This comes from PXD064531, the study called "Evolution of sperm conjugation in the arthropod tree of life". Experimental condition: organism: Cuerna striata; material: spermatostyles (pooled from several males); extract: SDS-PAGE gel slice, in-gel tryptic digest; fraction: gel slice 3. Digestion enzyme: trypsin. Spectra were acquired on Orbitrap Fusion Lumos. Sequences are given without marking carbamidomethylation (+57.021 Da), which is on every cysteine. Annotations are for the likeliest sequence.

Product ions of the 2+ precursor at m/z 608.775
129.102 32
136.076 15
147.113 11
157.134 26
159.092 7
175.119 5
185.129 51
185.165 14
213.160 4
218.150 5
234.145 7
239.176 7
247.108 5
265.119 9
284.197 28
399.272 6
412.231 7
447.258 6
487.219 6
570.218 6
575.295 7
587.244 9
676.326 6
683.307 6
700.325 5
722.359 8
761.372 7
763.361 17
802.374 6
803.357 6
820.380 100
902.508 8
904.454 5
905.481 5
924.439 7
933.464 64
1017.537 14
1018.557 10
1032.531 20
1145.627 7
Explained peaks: y1 +K at 147.11, y3 +HQ at 412.23, y4 +Y at 575.30, y5 +W at 761.37, y6 +Y at 924.44, y1-H2O at 129.10, a2 at 265.12, imm Y at 136.08, imm W at 159.09
Candidates:
* EYYWYHQK [90%]
Chemical formula: C60H73N13O15; Theoretical neutral mass: 1215.5349 Da; Cleavages seen: 5 of 7; Observed mass: 1215.535 Da; Order taken from the database: E1-Y2, H6-Q7